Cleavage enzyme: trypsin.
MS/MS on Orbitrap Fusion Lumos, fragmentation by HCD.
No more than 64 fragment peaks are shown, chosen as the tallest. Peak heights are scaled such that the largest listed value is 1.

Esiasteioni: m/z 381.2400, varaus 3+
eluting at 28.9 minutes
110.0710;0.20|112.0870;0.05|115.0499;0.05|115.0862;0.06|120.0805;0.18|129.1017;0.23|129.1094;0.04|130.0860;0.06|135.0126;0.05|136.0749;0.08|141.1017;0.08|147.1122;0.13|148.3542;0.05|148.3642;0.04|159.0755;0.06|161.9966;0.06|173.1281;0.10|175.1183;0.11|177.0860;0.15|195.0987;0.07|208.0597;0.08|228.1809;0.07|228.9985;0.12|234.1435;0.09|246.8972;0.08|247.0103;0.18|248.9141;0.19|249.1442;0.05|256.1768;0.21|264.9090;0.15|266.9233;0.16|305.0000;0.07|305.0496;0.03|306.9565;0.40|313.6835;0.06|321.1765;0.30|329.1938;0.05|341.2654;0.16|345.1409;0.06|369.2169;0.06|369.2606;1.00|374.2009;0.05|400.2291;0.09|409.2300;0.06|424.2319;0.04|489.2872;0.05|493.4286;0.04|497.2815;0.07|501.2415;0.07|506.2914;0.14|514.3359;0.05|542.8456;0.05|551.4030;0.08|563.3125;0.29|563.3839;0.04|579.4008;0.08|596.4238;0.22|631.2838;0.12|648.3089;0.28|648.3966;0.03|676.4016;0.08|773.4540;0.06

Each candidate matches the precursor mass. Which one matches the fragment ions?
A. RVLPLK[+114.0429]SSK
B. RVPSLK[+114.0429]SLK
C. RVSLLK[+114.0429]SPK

(A)

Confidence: 0.99
Labelled peaks: {"y1+ +K": 147.1122, "y2+ +S": 234.1435, "y3+ +S": 321.1765, "y4+ +K[+114.0429]": 563.3125, "y5+ +L": 676.4016, "y6+ +P": 773.4540, "b2+ +RV": 256.1768, "b3+ +L": 369.2606, "b5+ +PL": 579.4008, "y1-H2O+": 129.1017, "y1-NH3+": 130.0860, "b2-NH3++": 120.0805, "a2+": 228.1809, "a3+": 341.2654, "a5+": 551.4030, "imm. R-NH3": 112.0870}